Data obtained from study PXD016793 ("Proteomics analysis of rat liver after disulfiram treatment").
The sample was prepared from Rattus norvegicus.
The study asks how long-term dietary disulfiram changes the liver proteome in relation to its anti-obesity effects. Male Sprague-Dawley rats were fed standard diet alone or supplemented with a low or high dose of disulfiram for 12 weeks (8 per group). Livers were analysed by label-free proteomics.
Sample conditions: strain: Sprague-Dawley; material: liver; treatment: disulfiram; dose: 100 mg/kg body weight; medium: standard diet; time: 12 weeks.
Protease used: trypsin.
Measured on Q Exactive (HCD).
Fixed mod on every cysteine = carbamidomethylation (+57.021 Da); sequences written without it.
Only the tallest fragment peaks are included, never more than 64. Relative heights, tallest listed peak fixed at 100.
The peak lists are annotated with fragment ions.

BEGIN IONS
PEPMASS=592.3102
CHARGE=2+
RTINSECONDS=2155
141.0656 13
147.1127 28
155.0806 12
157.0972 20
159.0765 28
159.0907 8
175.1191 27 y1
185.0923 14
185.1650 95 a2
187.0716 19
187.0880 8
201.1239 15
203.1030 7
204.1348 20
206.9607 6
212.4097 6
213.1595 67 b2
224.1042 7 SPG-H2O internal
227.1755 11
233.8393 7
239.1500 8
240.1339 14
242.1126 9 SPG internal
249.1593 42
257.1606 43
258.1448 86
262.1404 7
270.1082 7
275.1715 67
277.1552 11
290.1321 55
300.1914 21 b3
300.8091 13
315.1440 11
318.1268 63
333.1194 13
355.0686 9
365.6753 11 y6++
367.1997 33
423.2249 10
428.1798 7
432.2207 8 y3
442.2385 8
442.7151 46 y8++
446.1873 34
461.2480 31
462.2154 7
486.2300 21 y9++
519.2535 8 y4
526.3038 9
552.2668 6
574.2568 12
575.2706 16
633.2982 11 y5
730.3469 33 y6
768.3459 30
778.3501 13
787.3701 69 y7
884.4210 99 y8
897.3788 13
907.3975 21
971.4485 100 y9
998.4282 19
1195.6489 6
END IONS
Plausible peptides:
#1 VISPGPNSQER, probability 99%
Precursor error: +5.5 ppm
Explained intensity: 40%
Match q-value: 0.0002
Protein's organism: Rattus norvegicus
Probably mixed in: GETESEEFEK (2+, m/z 592.75): y1 147.1127, b2 187.0716, y3 423.2249, y4 552.2668, y7 897.3788, y8 998.4282